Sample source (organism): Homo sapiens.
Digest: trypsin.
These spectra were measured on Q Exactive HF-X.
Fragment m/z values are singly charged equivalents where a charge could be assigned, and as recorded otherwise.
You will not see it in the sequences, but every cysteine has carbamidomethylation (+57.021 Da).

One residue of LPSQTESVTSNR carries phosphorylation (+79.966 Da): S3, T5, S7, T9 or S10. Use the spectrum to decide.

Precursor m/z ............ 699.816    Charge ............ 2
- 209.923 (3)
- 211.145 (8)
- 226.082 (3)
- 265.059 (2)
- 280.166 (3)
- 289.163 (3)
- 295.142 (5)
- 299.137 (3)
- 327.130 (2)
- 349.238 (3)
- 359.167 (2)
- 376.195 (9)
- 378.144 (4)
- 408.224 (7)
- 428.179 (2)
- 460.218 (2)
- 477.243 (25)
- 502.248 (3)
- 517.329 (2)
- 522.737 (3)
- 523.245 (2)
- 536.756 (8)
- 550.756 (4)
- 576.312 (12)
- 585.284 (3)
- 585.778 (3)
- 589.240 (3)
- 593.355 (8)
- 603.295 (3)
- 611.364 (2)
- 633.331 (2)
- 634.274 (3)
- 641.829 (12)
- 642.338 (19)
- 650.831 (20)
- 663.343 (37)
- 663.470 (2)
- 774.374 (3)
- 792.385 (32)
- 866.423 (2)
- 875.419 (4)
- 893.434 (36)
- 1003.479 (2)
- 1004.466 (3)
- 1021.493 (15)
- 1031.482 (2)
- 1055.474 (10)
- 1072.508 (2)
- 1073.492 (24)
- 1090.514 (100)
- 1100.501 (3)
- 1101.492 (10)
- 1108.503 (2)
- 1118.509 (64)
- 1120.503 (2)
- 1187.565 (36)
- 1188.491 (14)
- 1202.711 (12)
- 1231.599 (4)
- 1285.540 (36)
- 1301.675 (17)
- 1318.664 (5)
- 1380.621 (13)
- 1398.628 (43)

The assignment to S3 agrees with b3 at 378.144, y8 at 893.434 and y9 at 1021.493, while the assignment to T5 does not. Take y6 at 663.343, y7 at 792.385 and y8 at 893.434: this evidence fits S3 and not S7. y6 at 663.343, y7 at 792.385 and y8 at 893.434 will fit S3 but will not fit T9. The site of modification is S3; the peptide is LPS(ph)QTESVTSNR.

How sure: firm
Fragment assignments:
1090.514	y10-98
1398.628	precursor
663.343	y6
1285.540	y11
1187.565	y11-98
893.434	y8
792.385	y7
477.243	y4
650.831	precursor-98^2
1021.493	y9
1188.491	y10
576.312	y5
376.195	y3
211.145	b2
408.224	b4-98
875.419	y8-18
378.144	b3
774.374	y7-18
1004.466	y9-17
289.163	y2
589.240	b5-18
634.274	y11-18^2
280.166	b3-98
502.248	y9-18^2
1003.479	y9-18
265.059	int PS(ph)
460.218	y4-17
359.167	y3-17